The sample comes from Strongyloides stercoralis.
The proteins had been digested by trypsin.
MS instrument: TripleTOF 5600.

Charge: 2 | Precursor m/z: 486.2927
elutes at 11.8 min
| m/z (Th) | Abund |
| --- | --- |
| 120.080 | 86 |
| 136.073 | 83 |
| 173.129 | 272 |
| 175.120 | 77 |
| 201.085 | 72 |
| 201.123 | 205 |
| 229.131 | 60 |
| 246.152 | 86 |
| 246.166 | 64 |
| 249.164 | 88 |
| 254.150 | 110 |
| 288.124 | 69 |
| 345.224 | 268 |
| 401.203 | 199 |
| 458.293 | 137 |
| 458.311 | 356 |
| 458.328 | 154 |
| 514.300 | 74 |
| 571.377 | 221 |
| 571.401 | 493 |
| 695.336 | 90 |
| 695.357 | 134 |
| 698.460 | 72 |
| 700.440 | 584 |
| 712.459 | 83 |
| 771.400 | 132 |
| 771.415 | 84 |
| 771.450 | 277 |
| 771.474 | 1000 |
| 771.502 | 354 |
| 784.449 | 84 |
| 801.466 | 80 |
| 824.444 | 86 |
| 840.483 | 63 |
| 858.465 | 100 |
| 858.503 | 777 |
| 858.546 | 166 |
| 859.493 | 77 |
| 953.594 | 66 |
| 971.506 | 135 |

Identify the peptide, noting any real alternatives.
LSAELLVAR
Confidence: 90%

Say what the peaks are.
175.120: y1 | 246.152: y2 | 345.224: y3 | 458.311: y4 | 571.401: y5 | 700.440: y6 | 771.474: y7 | 858.503: y8 | 201.123: b2 | 401.203: b4 | 229.131: y2-NH3 | 840.483: y8-H2O | 254.150: b3-H2O | 173.129: a2 | 201.085: int AE

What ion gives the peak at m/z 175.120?
The annotation at m/z 175.120 is y1, which stands for the last residue (R), charge 1+.

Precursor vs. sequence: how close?
Compared with the calculated m/z (486.2978), the error amounts to -10.6 ppm.

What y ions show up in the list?
y1, y2, y3, y4, y5, y6, y7 and y8.